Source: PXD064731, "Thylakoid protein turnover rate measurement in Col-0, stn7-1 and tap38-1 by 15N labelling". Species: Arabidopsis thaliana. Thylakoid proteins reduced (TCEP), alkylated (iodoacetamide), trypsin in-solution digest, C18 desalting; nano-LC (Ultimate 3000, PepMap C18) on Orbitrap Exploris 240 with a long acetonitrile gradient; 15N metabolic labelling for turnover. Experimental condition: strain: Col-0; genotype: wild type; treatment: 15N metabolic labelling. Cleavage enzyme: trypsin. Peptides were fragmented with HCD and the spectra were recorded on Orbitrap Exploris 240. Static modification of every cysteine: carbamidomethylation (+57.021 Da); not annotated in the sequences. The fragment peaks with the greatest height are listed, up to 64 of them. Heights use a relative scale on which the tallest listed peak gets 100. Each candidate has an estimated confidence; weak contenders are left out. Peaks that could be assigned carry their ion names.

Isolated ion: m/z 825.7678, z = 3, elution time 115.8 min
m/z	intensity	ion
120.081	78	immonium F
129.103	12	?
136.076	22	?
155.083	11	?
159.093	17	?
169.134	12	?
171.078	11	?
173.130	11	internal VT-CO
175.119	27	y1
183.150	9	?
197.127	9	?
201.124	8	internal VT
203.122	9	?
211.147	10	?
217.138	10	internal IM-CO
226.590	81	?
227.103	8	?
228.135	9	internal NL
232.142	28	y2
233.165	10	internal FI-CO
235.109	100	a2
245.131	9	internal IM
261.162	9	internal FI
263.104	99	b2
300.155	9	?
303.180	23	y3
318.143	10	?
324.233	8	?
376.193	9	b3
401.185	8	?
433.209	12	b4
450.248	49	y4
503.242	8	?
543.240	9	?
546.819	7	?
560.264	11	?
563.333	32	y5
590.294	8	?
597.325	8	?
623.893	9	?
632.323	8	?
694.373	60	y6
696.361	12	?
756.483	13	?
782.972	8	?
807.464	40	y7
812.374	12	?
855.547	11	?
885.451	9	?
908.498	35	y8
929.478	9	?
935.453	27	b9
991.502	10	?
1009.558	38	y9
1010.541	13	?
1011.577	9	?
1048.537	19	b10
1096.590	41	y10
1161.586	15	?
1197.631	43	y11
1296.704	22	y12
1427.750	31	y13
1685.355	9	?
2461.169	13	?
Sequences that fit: {"DFIGSSTNLIMVTSTTLMLFAGR": "very strong"}
Formula: C109H179N27O34S2 | Error: +10.8 ppm | Cleavages seen: 17 of 22 | Residues whose order the peaks leave open: D1-F2, S5-L9